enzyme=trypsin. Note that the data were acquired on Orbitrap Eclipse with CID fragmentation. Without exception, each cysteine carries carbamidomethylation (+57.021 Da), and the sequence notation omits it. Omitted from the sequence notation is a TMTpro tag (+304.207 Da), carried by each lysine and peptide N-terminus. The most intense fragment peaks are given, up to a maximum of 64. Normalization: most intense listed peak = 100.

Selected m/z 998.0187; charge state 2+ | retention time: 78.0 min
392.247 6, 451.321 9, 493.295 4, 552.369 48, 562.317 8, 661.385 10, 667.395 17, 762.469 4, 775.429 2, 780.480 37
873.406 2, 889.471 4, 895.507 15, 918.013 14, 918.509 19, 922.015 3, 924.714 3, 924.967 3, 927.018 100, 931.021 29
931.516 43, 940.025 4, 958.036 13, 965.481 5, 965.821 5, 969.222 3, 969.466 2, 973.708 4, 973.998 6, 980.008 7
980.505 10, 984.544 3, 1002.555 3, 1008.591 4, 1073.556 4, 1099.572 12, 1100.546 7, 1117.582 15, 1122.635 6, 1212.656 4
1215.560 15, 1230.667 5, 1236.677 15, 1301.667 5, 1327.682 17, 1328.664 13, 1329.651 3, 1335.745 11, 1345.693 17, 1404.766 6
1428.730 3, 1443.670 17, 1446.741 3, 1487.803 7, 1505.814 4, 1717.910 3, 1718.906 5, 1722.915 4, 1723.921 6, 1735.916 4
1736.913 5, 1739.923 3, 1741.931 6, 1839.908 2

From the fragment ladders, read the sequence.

The precursor has m/z 998.0187 and charge 2+, which gives a neutral mass of 1994.023 Da.

y ladder as read from the C-terminus, with water plus a proton (19.018) as the base:
y1 451.321: +432.303 = K(+304.21)
y2 552.369: +101.048 = T
y3 667.395: +115.026 = D
y4 780.480: +113.085 = L/I
y5 895.507: +115.027 = D
y6 1008.591: +113.084 = L/I
y7 1122.635: +114.044 = N
y8 1236.677: +114.042 = N
y9 1335.745: +99.068 = V
Delta mass, final y ion to intact peptide (MH+): 659.29 = an unread stretch

Here is the b series, read from the N-terminus and starting from a proton (1.007):
b1 392.247: +391.240 = S with the terminal +304.21
b2 493.295: +101.048 = T
b(n) 873.406: +380.111 = an unread stretch
b(n) 1215.560: +342.154 = an unread stretch
b(n) 1443.670: +228.110 = a mass that would fit D + L/I, or E + V, or M + P
Taking water and the last b ion from MH+ leaves 533.35 = a mass that would fit K(+304.21) + T

From b 493.295, y 1335.745 and the neutral mass: 167.00 = S(+79.97)

The peptide in the match is STS[+79.9663]VNNLDIDTK, at 1994.022 Da by calculation. Note that the steps do not separate L from I.

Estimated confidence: very strong, 99%
Assigned peaks:
  392.247 b1+
  451.321 y1+
  493.295 b2+
  552.369 y2+
  562.317 b3-H3PO4+
  661.385 b4-H3PO4+
  667.395 y3+
  762.469 y4-H2O+
  775.429 b5-H3PO4+
  780.480 y4+
  873.406 b5+
  889.471 b6-H3PO4+
  895.507 y5+
  1002.555 b7-H3PO4+
  1008.591 y6+
  1117.582 b8-H3PO4+
  1122.635 y7+
  1215.560 b8+
  1230.667 b9-H3PO4+
  1236.677 y8+
  1335.745 y9+
  1345.693 b10-H3PO4+
  1404.766 y10-H3PO4+
  1443.670 b10+
  1446.741 b11-H3PO4+
  1505.814 y11-H3PO4+